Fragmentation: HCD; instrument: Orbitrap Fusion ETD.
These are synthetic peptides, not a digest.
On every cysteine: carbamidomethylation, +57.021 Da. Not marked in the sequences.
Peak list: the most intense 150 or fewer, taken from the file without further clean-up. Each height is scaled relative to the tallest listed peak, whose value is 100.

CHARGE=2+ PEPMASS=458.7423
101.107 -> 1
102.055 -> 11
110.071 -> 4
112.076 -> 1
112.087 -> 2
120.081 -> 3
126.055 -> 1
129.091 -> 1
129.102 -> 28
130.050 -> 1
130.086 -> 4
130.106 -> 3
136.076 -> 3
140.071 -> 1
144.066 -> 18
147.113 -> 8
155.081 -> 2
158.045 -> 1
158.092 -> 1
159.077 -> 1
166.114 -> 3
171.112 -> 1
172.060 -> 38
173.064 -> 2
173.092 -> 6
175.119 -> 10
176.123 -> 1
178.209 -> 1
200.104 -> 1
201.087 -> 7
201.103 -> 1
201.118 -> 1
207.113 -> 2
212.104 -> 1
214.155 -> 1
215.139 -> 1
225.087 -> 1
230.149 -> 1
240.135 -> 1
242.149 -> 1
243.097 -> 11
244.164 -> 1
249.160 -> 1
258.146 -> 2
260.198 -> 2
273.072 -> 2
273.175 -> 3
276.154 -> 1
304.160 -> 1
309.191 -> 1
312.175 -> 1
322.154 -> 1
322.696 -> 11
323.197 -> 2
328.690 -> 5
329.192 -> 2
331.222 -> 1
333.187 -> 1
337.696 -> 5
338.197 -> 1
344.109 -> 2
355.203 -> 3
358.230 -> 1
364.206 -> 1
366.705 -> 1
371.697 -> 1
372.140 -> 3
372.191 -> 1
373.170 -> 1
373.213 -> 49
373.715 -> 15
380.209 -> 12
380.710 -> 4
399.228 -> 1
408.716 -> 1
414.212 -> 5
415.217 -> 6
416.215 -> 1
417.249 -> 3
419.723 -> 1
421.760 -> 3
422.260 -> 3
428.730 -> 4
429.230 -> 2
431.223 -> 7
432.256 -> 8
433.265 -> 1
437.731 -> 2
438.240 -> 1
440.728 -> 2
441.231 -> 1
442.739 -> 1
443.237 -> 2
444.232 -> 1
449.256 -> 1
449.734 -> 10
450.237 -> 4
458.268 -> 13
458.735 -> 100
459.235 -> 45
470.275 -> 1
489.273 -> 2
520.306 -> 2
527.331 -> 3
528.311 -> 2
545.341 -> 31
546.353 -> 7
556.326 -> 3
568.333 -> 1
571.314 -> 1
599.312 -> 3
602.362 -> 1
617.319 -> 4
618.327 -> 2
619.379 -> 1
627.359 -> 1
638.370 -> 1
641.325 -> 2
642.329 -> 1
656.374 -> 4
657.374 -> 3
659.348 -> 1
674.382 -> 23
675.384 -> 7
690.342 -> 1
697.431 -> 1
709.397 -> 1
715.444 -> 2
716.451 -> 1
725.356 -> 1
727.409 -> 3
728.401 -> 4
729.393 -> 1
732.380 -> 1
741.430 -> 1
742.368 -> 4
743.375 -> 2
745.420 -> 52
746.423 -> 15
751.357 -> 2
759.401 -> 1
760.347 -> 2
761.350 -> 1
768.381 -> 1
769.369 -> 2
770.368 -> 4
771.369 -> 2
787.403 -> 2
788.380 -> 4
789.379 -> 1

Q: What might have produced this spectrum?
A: [+42.0106]-EAELREK, probability 0.90

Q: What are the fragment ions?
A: 101.11 -> Imm-K, 102.06 -> Imm-E, 112.09 -> Imm-R-NH3, 129.10 -> y1-H2O, 130.09 -> y1-NH3, 130.11 -> y1-H2O iso1, 144.07 -> a1, 147.11 -> y1, 172.06 -> b1, 173.06 -> b1 iso1, 173.09 -> internal-AE-CO, 201.09 -> internal-AE, 225.09 -> b2-H2O, 243.10 -> b2, 258.15 -> y2-H2O, 273.18 -> y4 2+, 276.15 -> y2, 328.69 -> y5-H2O 2+, 329.19 -> y5-H2O 2+ iso1, 337.70 -> y5 2+, 338.20 -> y5 2+ iso1, 364.21 -> y6-H2O 2+, 372.14 -> b3, 373.21 -> y6 2+, 373.72 -> y6 2+ iso1, 432.26 -> y3, 449.73 -> precursor-H2O 2+, 450.24 -> precursor-H2O 2+ iso1, 470.28 -> internal-AELR, 527.33 -> y4-H2O, 528.31 -> y4-NH3, 545.34 -> y4, 641.33 -> b5, 642.33 -> b5 iso1, 656.37 -> y5-H2O, 657.37 -> y5-H2O iso1, 674.38 -> y5, 675.38 -> y5 iso1, 727.41 -> y6-H2O, 742.37 -> a6, 743.38 -> a6 iso1, 745.42 -> y6, 746.42 -> y6 iso1, 770.37 -> b6, 771.37 -> b6 iso1

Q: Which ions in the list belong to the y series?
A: y1, y2, y3, y4, y5 and y6.

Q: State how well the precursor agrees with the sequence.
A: The theoretical value, m/z 458.7404, yields a relative error of +4.2 ppm.

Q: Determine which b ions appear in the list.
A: b1, b2, b3, b5 and b6.